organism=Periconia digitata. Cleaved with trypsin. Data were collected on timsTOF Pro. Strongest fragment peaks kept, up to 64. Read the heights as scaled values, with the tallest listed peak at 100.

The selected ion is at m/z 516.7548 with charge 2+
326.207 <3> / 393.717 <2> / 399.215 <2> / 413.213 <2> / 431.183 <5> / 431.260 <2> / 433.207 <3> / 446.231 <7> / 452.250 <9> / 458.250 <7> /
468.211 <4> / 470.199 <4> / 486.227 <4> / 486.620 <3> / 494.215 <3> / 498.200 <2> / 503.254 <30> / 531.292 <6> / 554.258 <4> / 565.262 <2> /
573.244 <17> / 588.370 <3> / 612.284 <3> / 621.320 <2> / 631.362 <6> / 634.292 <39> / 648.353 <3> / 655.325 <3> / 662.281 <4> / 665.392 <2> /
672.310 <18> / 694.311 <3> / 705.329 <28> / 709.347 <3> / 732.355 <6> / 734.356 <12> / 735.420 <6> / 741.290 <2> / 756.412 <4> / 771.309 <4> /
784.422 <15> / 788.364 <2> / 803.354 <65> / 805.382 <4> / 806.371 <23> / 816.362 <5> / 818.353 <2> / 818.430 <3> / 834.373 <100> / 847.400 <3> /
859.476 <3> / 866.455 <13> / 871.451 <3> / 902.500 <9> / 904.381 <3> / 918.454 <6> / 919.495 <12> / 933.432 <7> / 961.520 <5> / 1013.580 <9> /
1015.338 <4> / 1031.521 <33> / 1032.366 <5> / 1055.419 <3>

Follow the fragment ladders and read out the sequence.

Precursor: m/z 516.7548; charge: 2+; neutral mass: 1031.495 Da.

y ions in order from the C-terminus, measured from water plus a proton (19.018):
y? 446.231: +427.213 = a stretch that the mass alone does not identify
y? 503.254: +57.023 = G
y? 634.292: +131.038 = M
y? 705.329: +71.037 = A
y? 834.373: +129.044 = E
y? 933.432: +99.059 = V
How far from the last y ion to MH+? 99.07 = V

The steps fix VVEAMG<427.213>, where a mass stands for residues that they leave open.

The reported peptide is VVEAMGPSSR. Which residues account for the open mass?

Gap 427.213 -> PSSR (427.218)
The peptide's calculated mass is 1031.507 Da.

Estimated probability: 99%
Ions assigned:
* 399.215 = b4
* 446.231 = y4
* 486.227 = y5-17
* 503.254 = y5
* 634.292 = y6
* 705.329 = y7
* 816.362 = y8-18
* 834.373 = y8
* 933.432 = y9